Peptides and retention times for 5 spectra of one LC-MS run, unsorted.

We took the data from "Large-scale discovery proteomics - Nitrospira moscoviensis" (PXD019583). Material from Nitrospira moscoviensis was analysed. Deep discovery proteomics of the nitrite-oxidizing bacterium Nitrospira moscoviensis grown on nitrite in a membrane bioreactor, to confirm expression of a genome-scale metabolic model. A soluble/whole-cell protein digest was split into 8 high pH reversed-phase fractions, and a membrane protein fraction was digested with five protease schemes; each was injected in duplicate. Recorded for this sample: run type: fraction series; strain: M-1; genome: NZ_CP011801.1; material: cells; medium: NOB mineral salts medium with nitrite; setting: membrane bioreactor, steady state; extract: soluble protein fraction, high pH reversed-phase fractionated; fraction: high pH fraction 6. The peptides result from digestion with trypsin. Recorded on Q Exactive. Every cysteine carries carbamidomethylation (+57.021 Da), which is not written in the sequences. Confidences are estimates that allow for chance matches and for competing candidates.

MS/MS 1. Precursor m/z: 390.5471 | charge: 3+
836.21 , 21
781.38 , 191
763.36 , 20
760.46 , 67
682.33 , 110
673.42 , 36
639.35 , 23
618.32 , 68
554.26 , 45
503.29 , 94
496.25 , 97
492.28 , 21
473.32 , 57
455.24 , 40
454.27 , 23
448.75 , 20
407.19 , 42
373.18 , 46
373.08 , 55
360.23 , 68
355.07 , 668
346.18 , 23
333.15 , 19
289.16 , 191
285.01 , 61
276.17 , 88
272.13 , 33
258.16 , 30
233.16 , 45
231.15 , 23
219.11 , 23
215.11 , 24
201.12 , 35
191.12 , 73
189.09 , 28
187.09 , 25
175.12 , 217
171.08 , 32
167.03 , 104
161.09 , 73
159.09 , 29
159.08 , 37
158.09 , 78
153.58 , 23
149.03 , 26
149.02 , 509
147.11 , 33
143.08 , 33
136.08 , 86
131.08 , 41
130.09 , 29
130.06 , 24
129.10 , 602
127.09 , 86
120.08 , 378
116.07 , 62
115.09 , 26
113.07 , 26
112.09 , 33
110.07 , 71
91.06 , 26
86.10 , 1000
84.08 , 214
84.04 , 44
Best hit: IFKYDITGGR (prob. 99%)
Peaks accounted for:
m/z 84.08: immonium K-NH3
m/z 86.10: immonium L/I
m/z 112.09: immonium R-NH3
m/z 120.08: immonium F
m/z 136.08: immonium Y
m/z 158.09: y1-NH3
m/z 175.12: y1
m/z 215.11: y2-NH3
m/z 233.16: a2
m/z 272.13: y3-NH3
m/z 289.16: y3
m/z 373.18: y4-NH3
m/z 455.24: y8(2+)
m/z 503.29: y5
m/z 554.26: int. FKYD
m/z 618.32: y6
m/z 781.38: y7
Probably mixed in: TSAFSSLIGKR/3 at m/z 389.55, with b2 189.09, y3 360.23, b4 407.19, y4 473.32, y7 760.46
tR = 40.0 min

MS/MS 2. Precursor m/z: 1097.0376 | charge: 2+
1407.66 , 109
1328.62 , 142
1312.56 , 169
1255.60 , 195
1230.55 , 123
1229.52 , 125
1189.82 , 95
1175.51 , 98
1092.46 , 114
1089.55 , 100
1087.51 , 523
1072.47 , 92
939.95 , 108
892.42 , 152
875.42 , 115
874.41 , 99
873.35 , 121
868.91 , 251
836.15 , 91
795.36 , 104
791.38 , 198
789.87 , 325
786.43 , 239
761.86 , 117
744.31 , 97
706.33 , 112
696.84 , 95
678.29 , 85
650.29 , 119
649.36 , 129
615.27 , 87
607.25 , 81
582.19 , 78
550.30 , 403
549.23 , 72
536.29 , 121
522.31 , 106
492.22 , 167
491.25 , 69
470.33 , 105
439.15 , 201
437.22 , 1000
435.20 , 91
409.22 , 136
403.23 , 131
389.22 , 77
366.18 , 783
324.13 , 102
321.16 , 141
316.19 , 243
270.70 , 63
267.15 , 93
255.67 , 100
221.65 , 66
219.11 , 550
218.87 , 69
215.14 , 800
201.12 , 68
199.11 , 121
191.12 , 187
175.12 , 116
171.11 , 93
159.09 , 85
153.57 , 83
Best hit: AFFAIVHGEDPAHEGWLTPV (prob. 99%)
Peaks accounted for:
m/z 159.09: immonium W
m/z 171.11: int. TP-CO
m/z 191.12: a2
m/z 199.11: int. TP
m/z 215.14: y2
m/z 219.11: b2
m/z 316.19: y3
m/z 324.13: int. HGE
m/z 366.18: b3
m/z 409.22: a4
m/z 435.20: int. PAHE
m/z 437.22: b4
m/z 439.15: int. HGED
m/z 492.22: int. PAHEG
m/z 522.31: a5
m/z 550.30: b5
m/z 649.36: b6
m/z 678.29: int. PAHEGW
m/z 696.84: b13(2+)
m/z 786.43: b7
m/z 789.87: b15(2+)
m/z 1087.51: b10
m/z 1255.60: b12
m/z 1407.66: y13
tR = 91.8 min

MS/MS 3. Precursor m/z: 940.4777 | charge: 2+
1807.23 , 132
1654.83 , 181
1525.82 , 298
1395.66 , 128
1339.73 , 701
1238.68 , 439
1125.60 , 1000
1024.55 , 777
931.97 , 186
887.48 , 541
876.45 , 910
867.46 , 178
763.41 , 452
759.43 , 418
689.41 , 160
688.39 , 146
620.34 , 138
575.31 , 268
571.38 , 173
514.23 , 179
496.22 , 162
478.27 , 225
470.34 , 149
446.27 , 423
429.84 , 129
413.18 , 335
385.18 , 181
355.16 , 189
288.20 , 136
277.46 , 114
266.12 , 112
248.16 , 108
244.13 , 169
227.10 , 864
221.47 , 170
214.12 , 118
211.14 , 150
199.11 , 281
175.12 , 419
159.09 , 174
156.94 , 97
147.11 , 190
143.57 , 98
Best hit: GAPEWTLTHQAIEASLR (prob. 90%)
Peaks accounted for:
m/z 159.09: immonium W
m/z 175.12: y1
m/z 199.11: int. PE-CO
m/z 227.10: int. PE
m/z 266.12: int. HQ
m/z 288.20: y2
m/z 355.16: b4
m/z 413.18: int. PEW
m/z 446.27: y4
m/z 514.23: int. PEWT
m/z 575.31: y5
m/z 688.39: y6
m/z 759.43: y7
m/z 763.41: y13(2+)
m/z 867.46: y15-H2O(2+)
m/z 876.45: y15(2+)
m/z 887.48: y8
m/z 931.97: parent-NH3(2+)
m/z 1024.55: y9
m/z 1125.60: y10
m/z 1238.68: y11
m/z 1339.73: y12
m/z 1525.82: y13
m/z 1654.83: y14
tR = 69.3 min

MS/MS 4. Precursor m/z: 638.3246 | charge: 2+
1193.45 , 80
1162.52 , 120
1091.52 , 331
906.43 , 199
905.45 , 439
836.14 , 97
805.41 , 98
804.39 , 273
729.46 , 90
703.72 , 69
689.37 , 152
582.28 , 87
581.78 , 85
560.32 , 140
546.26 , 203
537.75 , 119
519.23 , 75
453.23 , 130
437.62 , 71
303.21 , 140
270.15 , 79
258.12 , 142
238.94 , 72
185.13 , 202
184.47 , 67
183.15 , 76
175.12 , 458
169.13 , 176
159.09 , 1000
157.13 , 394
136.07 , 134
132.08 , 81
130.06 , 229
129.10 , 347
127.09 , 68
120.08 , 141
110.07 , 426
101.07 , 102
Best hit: IAWTDEAWKR (prob. 99%)
Peaks accounted for:
m/z 157.13: a2
m/z 159.09: immonium W
m/z 175.12: y1
m/z 185.13: b2
m/z 258.12: int. AW
m/z 303.21: y2
m/z 453.23: y7(2+)
m/z 537.75: y8-NH3(2+)
m/z 546.26: y8(2+)
m/z 560.32: y4
m/z 581.78: y9(2+)
m/z 689.37: y5
m/z 804.39: y6
m/z 905.45: y7
m/z 1091.52: y8
tR = 49.5 min

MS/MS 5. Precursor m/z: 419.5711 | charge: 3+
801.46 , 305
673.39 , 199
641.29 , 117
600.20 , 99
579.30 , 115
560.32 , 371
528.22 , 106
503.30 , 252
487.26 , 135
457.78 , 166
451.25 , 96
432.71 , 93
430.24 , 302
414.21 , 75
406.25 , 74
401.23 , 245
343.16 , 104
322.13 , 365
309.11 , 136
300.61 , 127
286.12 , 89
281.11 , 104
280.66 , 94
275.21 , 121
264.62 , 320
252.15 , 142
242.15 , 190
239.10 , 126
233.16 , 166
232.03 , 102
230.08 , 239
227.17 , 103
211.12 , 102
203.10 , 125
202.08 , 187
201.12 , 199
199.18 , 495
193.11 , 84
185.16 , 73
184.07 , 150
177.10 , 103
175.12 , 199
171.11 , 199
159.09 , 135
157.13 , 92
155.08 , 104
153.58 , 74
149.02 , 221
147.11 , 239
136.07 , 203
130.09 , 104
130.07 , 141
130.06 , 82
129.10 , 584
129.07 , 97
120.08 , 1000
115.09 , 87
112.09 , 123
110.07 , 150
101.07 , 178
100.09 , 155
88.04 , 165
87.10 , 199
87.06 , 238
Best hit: NDLLGALGPMKK (prob. 99%)
Peaks accounted for:
m/z 87.06: a1
m/z 88.04: immonium D
m/z 129.10: y1-H2O
m/z 130.09: y1-NH3
m/z 147.11: y1
m/z 202.08: a2
m/z 230.08: b2
m/z 242.15: int. LGA
m/z 252.15: y4(2+)
m/z 275.21: y2
m/z 280.66: y5(2+)
m/z 286.12: int. GPM
m/z 343.16: b3
m/z 401.23: y8(2+)
m/z 406.25: y3
m/z 414.21: int. GPMK
m/z 457.78: y9(2+)
m/z 503.30: y4
m/z 560.32: y5
m/z 801.46: y8
tR = 51.0 min